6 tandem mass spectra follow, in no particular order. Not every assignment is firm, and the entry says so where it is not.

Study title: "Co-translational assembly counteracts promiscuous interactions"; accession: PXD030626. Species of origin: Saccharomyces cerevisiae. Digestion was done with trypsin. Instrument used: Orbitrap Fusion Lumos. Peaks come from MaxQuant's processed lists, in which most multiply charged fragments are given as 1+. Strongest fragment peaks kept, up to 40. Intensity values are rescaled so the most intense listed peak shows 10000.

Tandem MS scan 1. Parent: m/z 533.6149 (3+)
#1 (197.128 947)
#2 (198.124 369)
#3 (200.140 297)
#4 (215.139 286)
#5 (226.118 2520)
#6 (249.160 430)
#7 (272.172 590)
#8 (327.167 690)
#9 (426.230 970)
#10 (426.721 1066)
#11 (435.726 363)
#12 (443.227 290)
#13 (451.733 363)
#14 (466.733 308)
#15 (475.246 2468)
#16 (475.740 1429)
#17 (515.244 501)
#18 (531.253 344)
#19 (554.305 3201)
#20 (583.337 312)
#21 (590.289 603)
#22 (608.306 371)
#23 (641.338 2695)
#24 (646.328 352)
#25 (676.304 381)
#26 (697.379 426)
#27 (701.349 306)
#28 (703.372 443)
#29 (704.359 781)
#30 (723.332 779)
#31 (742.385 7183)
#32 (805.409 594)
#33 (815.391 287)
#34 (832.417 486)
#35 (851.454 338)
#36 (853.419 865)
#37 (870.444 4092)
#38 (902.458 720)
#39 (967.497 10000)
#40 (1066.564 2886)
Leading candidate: KHAFVNPTENSQVK, 0.90
Molecular formula: C70H111N21O22
Explained intensity: 6%
Bonds covered: 4 of 13
Protein match: Protein SPA2 (SPA2, P23201)
Protein positions: 1205-1218
Organism: Saccharomyces cerevisiae
Peak annotations:
mz,ion
451.73,y8^2
583.34,b5
697.38,b6
704.36,y6
805.41,y7
902.46,y8

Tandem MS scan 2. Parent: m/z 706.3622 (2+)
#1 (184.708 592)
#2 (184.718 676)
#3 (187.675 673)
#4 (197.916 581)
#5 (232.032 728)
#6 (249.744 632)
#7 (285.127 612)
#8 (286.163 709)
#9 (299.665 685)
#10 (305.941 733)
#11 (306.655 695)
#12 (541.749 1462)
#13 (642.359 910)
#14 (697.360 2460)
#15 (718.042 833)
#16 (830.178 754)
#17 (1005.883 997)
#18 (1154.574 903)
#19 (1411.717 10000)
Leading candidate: KENETLHNDIAK, 0.60; else none of these, 0.40
Peak annotations:
mz,ion
697.36,y6
1154.57,y10
1411.72,precursor

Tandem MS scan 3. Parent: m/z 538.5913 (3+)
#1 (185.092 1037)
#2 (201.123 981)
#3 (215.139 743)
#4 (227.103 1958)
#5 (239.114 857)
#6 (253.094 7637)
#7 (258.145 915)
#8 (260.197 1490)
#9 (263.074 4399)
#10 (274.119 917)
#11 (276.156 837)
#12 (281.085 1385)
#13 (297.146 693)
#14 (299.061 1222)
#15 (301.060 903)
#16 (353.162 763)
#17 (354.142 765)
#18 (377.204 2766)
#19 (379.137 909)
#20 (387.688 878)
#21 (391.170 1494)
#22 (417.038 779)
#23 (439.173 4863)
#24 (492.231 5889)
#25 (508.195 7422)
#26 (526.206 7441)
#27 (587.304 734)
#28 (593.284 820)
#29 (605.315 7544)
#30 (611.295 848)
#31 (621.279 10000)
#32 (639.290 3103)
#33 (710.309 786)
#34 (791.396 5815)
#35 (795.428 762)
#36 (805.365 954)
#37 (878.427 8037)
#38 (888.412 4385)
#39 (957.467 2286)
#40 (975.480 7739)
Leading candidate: DHWSIPSWIDTEK, 0.99
Molecular formula: C74H104N18O23
Explained intensity: 78%
Bonds covered: 10 of 12
Protein match: Probable mannosyltransferase KTR3 (KTR3, P38130)
Protein positions: 153-165
Organism: Saccharomyces cerevisiae
Peak annotations:
mz,ion
185.09,PS internal
201.12,SI internal
253.09,b2
258.15,y2-H2O
274.12,WS internal
276.16,y2
377.20,y3
387.69,y6-NH3^2
439.17,b3
492.23,y4
508.20,b4-H2O
526.21,b4
587.30,y5-H2O
605.32,y5
611.30,a5
621.28,b5-H2O
639.29,b5
791.40,y6
805.37,b7-H2O
878.43,y7
957.47,y8-H2O
975.48,y8

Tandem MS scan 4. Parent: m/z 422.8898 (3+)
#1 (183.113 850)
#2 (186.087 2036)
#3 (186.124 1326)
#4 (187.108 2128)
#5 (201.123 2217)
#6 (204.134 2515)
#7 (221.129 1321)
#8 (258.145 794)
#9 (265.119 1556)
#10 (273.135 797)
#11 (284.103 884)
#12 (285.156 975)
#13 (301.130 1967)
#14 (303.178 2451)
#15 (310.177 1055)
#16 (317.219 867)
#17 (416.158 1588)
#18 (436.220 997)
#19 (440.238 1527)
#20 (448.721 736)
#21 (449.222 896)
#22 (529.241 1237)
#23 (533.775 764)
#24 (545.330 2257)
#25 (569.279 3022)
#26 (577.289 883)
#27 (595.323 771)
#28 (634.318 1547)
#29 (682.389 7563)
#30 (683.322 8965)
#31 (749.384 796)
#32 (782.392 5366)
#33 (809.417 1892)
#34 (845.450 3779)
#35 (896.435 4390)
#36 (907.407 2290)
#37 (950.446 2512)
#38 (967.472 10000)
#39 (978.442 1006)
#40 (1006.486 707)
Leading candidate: LSVANVNEHQR, 0.99
Molecular formula: C52H87N19O18
Explained intensity: 58%
Bonds covered: 9 of 10
Protein match: Vacuolar protein sorting-associated protein 45 (VPS45, P38932)
Protein positions: 21-31
Organism: Saccharomyces cerevisiae
Peak annotations:
mz,ion
183.11,b2-H2O
186.09,AN internal
187.11,SV internal
201.12,b2
258.15,SVA internal
285.16,VAN internal
303.18,y2
440.24,y3
448.72,y7^2
533.78,y9^2
569.28,y4
577.29,y10^2
683.32,y5
782.39,y6
809.42,b8-H2O
896.44,y7
950.45,y8-NH3
967.47,y8

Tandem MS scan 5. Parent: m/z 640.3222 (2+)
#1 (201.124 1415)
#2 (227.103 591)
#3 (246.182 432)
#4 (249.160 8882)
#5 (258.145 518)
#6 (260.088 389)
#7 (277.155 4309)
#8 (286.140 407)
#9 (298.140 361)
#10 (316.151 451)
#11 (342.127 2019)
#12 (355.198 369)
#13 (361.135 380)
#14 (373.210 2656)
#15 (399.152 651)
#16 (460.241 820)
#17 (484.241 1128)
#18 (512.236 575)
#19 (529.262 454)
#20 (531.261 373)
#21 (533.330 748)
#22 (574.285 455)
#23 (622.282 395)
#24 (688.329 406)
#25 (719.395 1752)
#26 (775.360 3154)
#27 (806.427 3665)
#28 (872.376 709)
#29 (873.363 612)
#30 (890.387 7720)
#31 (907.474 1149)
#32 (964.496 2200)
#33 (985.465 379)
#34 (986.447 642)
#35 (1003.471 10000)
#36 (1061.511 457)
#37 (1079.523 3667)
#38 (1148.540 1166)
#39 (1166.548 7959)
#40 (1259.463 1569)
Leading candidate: ISDGTSGESSLVK, 0.99
Molecular formula: C52H90N14O23
Explained intensity: 35%
Bonds covered: 8 of 12
Protein match: Pro-apoptotic serine protease NMA111 (NMA111, P53920)
Protein positions: 16-28
Organism: Saccharomyces cerevisiae
Peak annotations:
mz,ion
201.12,b2
246.18,y2
260.09,SDG internal
298.14,b3-H2O
316.15,b3
361.14,SDGT internal
531.26,y11-H2O^2
533.33,y5
719.40,y7
806.43,y8
907.47,y9
964.50,y10
1061.51,y11-H2O
1079.52,y11
1148.54,y12-H2O
1166.55,y12

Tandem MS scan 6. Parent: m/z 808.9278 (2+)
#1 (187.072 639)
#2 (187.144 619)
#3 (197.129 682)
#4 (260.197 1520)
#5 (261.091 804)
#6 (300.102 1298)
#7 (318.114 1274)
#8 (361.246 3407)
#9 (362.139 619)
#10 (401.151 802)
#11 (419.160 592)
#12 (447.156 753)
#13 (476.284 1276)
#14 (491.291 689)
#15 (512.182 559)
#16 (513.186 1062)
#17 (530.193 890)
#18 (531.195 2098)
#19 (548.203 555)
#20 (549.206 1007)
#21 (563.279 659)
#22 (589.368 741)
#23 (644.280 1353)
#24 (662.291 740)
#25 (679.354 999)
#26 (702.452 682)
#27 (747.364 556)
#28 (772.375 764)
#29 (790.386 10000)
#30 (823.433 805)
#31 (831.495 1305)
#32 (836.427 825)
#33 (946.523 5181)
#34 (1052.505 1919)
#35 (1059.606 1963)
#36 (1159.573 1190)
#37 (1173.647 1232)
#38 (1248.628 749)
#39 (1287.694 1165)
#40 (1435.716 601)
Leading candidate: ESLNNIDELISITR, 0.99
Molecular formula: C68H117N19O26
Explained intensity: 25%
Bonds covered: 8 of 13
Protein match: Vacuolar protein sorting-associated protein 53 (VPS53, P47061)
Protein positions: 22-35
Organism: Saccharomyces cerevisiae
Peak annotations:
mz,ion
476.28,y4
589.37,y5
702.45,y6
831.50,y7
946.52,y8
1059.61,y9
1173.65,y10
1287.69,y11